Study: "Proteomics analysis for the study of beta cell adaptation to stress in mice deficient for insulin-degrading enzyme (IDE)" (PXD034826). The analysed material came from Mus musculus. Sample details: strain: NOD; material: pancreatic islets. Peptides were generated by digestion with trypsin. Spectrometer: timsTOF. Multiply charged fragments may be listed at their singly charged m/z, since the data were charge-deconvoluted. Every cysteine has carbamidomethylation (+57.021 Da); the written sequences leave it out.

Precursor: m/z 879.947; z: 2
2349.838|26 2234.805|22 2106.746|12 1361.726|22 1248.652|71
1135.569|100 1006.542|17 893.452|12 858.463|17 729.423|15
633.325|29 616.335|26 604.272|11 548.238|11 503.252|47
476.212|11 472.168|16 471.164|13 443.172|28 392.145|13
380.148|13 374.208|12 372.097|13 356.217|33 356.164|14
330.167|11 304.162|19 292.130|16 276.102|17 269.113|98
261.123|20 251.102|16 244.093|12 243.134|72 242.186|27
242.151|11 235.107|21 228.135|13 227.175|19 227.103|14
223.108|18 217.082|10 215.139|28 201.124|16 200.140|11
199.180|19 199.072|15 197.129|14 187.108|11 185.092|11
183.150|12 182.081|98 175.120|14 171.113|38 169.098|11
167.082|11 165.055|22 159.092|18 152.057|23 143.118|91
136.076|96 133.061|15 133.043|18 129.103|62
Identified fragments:
  182.08 y1 +Y
  269.11 y2 +S
  242.19 b2 +LK
  633.33 b5 +DFE
  1135.57 b9
  1248.65 b10 +I
  1361.73 b11 +L
  251.10 y2-H2O
  380.15 y3-H2O
  330.17 int(LES)
  356.22 int(LEI)
  374.21 int(PYL)
  392.15 int(DFE)
  503.25 int(EPYL)
  616.34 int(PYLEI)
  729.42 int(PYLEIL)
  136.08 imm. Y
Putative IDs:
* LKDFEPYLEILESY: 99%
Modified residues: none
Matched intensity: 43%
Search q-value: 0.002
Protein's organism: Mus musculus
Measured neutral mass: 1757.879 Da
Residues whose order the peaks leave open: L1-K2, D3-E5, P6-E9